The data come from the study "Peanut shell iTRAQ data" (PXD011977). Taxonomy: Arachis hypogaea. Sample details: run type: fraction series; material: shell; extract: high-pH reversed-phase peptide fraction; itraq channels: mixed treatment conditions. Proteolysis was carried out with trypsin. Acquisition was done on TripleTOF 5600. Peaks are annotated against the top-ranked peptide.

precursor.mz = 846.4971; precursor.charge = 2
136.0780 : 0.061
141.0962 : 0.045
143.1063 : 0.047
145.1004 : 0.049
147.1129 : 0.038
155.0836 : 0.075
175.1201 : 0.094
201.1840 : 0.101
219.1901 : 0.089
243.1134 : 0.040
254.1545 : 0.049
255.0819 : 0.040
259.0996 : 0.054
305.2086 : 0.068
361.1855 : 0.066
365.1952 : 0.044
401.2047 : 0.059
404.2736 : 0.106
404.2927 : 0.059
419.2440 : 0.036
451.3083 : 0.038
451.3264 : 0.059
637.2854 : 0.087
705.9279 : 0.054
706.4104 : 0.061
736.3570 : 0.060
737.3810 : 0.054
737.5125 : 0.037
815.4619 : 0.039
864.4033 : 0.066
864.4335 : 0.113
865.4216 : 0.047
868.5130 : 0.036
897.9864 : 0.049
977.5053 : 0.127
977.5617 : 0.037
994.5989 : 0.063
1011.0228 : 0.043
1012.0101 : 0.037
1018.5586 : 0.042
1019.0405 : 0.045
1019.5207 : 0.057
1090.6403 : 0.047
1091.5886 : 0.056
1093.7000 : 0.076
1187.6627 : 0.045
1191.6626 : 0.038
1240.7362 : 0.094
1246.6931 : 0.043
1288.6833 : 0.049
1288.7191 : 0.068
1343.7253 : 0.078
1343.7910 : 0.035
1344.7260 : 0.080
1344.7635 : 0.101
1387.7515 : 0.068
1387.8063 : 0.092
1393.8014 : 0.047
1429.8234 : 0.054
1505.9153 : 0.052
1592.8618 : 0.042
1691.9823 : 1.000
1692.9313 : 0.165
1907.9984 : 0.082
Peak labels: 1691.98 (prec+), 404.27 (b1+), 175.12 (y1+), 1288.72 (y12+), 1187.66 (y11+), 815.46 (y7+)
Suggested sequence: (+304.21)-VTSTALLGELIDR (0.90)
Explained intensity: 28%; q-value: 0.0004; Protein: Phthiocerol/phthiodiolone dimycocerosyl transferase C-terminal domain-containing protein (Ahy_A02g005635, A0A445E7G4); Position in protein: 156-168; Observed mass: 1690.980 Da